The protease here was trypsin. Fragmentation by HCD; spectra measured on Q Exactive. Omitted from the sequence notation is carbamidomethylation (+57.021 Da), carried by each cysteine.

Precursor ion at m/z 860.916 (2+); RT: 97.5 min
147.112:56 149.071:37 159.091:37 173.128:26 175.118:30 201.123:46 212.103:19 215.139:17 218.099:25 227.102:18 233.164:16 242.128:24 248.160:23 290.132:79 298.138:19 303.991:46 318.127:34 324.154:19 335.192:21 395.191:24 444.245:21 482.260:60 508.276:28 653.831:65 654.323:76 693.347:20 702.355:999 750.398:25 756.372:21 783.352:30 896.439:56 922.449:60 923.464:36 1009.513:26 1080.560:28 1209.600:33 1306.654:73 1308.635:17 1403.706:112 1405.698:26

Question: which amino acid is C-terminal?
Lysine, symbol K.

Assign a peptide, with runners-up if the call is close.
WMPPEAILEGDFSTK - 99%

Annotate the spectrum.
| m/z | ion |
|---|---|
| 702.355 | y(13)++ |
| 1403.706 | y(13)+ |
| 290.132 | a(2)+ |
| 1306.654 | y(12)+ |
| 653.831 | y(12)++ |
| 482.260 | y(4)+ |
| 896.439 | y(8)+ |
| 147.112 | y(1)+ |
| 159.091 | W immonium |
| 318.127 | b(2)+ |
| 1209.600 | y(11)+ |
| 783.352 | y(7)+ |
| 508.276 | internal PPEAI |
| 1080.560 | y(10)+ |
| 1009.513 | y(9)+ |
| 395.191 | internal PPEA |
| 248.160 | y(2)+ |
| 335.192 | y(3)+ |
| 693.347 | y(13)-H2O++ |
| 324.154 | internal PPE |
| 298.138 | internal PEA |
| 227.102 | internal PE |

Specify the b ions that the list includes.
b2.

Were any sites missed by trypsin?
Missed cleavages: none.

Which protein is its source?
Inactive tyrosine-protein kinase 7 (PTK7, A0AAA9SE56), residues 978 to 992.

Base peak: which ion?
For m/z 702.355, the assignment is y(13)++: the last 13 residues (PPEAILEGDFSTK), charge 2+.